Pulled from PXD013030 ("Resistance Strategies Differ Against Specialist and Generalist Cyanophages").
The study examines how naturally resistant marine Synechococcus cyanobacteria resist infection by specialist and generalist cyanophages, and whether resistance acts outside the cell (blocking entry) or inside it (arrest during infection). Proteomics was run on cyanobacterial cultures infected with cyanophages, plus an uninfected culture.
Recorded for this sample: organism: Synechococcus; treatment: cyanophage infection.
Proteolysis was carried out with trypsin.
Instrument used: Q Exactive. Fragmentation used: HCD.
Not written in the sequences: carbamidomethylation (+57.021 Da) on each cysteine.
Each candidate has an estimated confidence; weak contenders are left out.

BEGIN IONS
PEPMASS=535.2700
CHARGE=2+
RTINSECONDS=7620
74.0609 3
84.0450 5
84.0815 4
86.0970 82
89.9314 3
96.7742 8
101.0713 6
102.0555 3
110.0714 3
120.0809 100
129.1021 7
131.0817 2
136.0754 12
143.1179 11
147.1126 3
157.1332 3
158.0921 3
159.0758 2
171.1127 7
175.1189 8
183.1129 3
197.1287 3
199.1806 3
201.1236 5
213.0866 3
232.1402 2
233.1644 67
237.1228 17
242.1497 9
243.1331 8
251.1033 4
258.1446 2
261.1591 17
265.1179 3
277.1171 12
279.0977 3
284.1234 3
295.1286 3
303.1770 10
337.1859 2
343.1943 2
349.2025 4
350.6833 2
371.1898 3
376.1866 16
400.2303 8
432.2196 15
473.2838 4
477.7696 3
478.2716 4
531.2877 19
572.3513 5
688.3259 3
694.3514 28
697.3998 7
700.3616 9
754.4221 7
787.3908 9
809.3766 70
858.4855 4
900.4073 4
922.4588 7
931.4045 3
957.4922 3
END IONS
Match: FLDYVEAGR
Estimated confidence: secure, 99%
Elemental formula: C49H72N12O15
Calculated monoisotopic mass: 1068.5240 Da
Share of listed intensity explained: 68%
Backbone bonds with an ion: 8 of 8
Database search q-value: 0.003
Identified fragments:
84.0450 E-H2O immonium
86.0970 L/I immonium
102.0555 E immonium
120.0809 F immonium
136.0754 Y immonium
158.0921 y1-NH3+
175.1189 y1+
232.1402 y2+
233.1644 a2+
251.1033 DY-CO internal
261.1591 b2+
279.0977 DY internal
303.1770 y3+
376.1866 b3+
432.2196 y4+
531.2877 y5+
694.3514 y6+
809.3766 y7+
922.4588 y8+